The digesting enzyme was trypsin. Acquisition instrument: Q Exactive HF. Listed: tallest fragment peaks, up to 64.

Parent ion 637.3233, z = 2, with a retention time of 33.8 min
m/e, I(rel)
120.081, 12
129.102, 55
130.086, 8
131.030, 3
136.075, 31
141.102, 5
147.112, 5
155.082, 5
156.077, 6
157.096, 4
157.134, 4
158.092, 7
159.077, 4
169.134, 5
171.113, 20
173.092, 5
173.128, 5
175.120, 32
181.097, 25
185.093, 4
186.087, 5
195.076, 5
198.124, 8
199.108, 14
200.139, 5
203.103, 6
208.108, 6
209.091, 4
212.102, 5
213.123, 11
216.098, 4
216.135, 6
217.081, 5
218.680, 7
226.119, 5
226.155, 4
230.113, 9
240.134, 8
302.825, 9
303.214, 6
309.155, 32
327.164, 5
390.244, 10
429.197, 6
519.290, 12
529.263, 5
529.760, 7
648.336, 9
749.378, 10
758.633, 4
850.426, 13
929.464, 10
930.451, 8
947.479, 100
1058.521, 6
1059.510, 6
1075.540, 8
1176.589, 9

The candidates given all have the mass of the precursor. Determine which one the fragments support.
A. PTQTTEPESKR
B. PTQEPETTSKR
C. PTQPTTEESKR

C

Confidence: 99%
Annotated peaks:
947.479,y8+
309.155,b3-H2O+
175.120,y1+
181.097,b2-H2O+
171.113,a2+
199.108,b2+
850.426,y7+
519.290,y4+
929.464,y8-H2O+
749.378,y6+
390.244,y3+
648.336,y5+
230.113,internal-TQ
1176.589,y10+
930.451,y8-NH3+
198.124,internal-QP-CO
1075.540,y9+
529.760,y9-NH3++
158.092,y1-NH3+
1058.521,y9-NH3+
216.135,internal-SK
203.103,internal-TT
303.214,y2+
429.197,internal-PTTE
226.119,internal-QP
327.164,b3+
217.081,internal-ES
529.263,y9-H2O++
212.102,internal-TQ-H2O
185.093,internal-TT-H2O